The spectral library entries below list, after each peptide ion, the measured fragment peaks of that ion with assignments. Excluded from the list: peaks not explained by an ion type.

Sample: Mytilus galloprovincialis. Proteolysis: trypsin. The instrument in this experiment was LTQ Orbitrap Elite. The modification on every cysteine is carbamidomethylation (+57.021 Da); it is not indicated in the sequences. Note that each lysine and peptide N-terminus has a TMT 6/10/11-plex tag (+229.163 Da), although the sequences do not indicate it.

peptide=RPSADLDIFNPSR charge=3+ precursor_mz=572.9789
(112.087 : 3) imm(R-NH3)
(120.081 : 26) imm(F)
(157.097 : 3) PS-CO internal
(175.119 : 19) y1
(185.092 : 3) PS internal
(201.124 : 7) DL-CO internal
(229.118 : 3) DL internal
(230.170 : 25) cleaved tag
(245.124 : 6) y2-NH3
(341.193 : 2) y3-H2O
(342.177 : 22) y3-NH3
(359.204 : 18) y3
(371.156 : 4) PSAD internal
(386.272 : 3) b1
(456.220 : 7) y4-NH3
(473.246 : 13) y4
(553.330 : 8) b3-NH3
(620.315 : 29) y5
(624.365 : 5) b4-NH3
(733.400 : 18) y6
(739.395 : 21) b5-NH3
(756.421 : 48) b5
(848.425 : 14) y7
(961.513 : 8) y8
(967.506 : 10) b7-NH3
(984.530 : 100) b7
(1069.621 : 7) a8
(1097.606 : 11) b8
(1331.647 : 3) y12
(1358.725 : 3) b10
Confidence: very strong, 99%

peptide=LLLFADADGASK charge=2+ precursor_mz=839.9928
(120.081 : 12) imm(F)
(230.170 : 100) cleaved tag
(315.259 : 22) a1
(343.254 : 48) b1
(376.275 : 10) y1
(428.343 : 6) a2
(456.338 : 39) b2
(463.307 : 9) y2
(541.427 : 5) a3
(569.422 : 17) b3
(591.365 : 14) y4
(706.393 : 3) y5
(716.492 : 10) b4
(777.427 : 9) y6
(787.522 : 3) b5
(892.450 : 3) y7
(902.549 : 9) b6
(1110.552 : 9) y9
(1223.635 : 5) y10
(1336.710 : 5) y11
Confidence: very strong, 99%